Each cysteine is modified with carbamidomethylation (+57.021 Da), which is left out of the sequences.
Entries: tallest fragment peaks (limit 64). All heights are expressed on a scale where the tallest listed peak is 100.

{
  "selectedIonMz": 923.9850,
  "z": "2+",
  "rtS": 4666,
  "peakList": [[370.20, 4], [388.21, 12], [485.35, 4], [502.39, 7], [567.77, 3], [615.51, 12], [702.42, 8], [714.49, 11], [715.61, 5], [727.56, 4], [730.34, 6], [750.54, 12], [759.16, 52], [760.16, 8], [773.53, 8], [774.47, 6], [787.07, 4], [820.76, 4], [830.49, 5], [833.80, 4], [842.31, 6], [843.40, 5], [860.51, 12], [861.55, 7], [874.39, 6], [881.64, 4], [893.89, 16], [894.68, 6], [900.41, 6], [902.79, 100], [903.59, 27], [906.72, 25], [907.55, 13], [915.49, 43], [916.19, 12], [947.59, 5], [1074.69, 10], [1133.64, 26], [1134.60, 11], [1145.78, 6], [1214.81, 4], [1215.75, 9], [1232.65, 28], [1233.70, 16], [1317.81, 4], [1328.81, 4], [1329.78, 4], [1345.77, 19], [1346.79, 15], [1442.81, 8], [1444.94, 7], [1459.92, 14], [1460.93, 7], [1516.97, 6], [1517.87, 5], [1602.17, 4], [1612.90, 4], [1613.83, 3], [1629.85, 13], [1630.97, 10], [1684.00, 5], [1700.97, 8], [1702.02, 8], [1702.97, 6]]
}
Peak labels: y5 502.39; y6 +L 615.51; y7 +V 714.49; y11 1074.69; y12 +A 1145.78; y15 +ASR 1459.92; y16^2+ +L 787.07; y17^2+ +S 830.49; b7 702.42; b8 +A 773.53; b9 +S 860.51; b10 +S 947.59; b12 +GE 1133.64; b13 +V 1232.65; b14 +L 1345.77; b16 +NG 1516.97; b16^2+ 759.16; b17 +L 1629.85; b18 +A 1700.97; b4-H2O 370.20; b14-NH3 1328.81; b17-NH3 1612.90; b18-NH3 1684.00; a14 1317.81; b4 or y4 388.21; y7 13C 715.61; b9 13C 861.55; b12 13C 1134.60; b13 13C 1233.70; b14-NH3 13C 1329.78; b14 13C 1346.79; y15 13C 1460.93; b16 13C 1517.87; b17-NH3 13C 1613.83; b17 13C 1630.97; b18 13C 1702.02
Possible identities: {"[Carbamyl]-GSSLASRASSGEVLNGLAK": "good, 85%"}
Formula: C75H131N25O29
Calculated mass: 1845.9545 Da
Mass error: +0.5 ppm
Intensity explained: 51%
Bonds covered: 13 of 18
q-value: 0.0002
Protein match: Transketolase (tkt, P45694)
Organism: Bacillus subtilis
Observed mass: 1845.955 Da

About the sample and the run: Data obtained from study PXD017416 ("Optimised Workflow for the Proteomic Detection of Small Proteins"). The sample is from Bacillus subtilis subsp. subtilis str. 168. The sample: strain: 168 trp+; material: cells; extract: Lys-C digest; method: LTQ Orbitrap Elite, CID. Ion dissociation was performed by CID. Fragment masses are of low resolution, good to about 0.5 m/z.